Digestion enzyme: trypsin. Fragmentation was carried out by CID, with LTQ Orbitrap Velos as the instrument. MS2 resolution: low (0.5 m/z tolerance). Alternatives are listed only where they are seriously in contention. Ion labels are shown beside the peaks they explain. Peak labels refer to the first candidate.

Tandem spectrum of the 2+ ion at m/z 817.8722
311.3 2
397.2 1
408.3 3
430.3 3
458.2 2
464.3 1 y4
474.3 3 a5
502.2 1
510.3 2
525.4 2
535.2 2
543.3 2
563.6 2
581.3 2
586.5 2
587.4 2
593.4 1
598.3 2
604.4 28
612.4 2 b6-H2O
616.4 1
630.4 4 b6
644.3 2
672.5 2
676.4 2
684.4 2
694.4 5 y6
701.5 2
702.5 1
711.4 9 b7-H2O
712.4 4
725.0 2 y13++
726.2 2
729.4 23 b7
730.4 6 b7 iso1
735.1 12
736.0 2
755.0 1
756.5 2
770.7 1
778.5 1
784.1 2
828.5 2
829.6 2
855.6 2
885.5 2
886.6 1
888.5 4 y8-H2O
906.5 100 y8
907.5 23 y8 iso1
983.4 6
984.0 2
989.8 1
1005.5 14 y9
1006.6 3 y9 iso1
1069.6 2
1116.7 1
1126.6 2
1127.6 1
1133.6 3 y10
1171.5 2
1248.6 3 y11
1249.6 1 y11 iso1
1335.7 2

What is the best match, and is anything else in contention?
{"ADLSDQVPDTESETK": "99%"}

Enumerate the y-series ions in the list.
y4, y6, y8, y9, y10, y11 and y13.